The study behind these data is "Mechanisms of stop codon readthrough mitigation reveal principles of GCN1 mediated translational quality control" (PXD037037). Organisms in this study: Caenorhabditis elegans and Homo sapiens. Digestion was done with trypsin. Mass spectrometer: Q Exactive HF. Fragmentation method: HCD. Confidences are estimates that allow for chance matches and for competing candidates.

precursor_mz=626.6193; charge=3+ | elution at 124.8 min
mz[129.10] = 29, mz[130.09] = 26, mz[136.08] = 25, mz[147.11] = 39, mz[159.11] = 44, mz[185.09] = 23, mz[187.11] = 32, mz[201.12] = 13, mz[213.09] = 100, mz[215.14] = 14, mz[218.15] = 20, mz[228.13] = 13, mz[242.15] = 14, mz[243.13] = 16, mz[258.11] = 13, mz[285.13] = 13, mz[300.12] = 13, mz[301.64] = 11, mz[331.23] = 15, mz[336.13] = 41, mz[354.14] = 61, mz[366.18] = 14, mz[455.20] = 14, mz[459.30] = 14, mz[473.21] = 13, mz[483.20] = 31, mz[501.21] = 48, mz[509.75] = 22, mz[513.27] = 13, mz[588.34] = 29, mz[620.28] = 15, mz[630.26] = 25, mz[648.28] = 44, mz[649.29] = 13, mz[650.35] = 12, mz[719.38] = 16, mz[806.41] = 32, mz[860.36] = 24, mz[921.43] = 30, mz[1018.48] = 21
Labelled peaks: 147.11 -> y1+ +K, 218.15 -> y2+ +A, 331.23 -> y3+ +L, 459.30 -> y4+ +Q, 588.34 -> y5+ +E, 719.38 -> y6+ +M, 806.41 -> y7+ +S, 921.43 -> y8+ +D, 1018.48 -> y9+ +P, 509.75 -> y9++, 354.14 -> b3+ +ESH, 501.21 -> b4+ +F, 648.28 -> b5+ +F, 860.36 -> b7+ +PD, 129.10 -> y1-H2O+, 130.09 -> y1-NH3+, 201.12 -> y2-NH3+, 336.13 -> b3-H2O+, 483.20 -> b4-H2O+, 630.26 -> b5-H2O+, 473.21 -> a4+, 620.28 -> a5+, 185.09 -> int PD-CO, 213.09 -> int PD, 242.15 -> int QL, 258.11 -> int EQ, 285.13 -> int HF, 300.12 -> int PDS
Candidates:
- ESHFFPDPDSMEQLAK (confidence 99%)
Molecular formula: C83H120N20O28S; Calculated mass: 1876.8302 Da; Share of listed intensity explained: 78%; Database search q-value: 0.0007; From protein: C-type lectin domain-containing protein (clec-79, Q20528); Protein positions: 287-302; Taxon: Caenorhabditis elegans; Residues the ladder does not order: E1-H3, P6-D7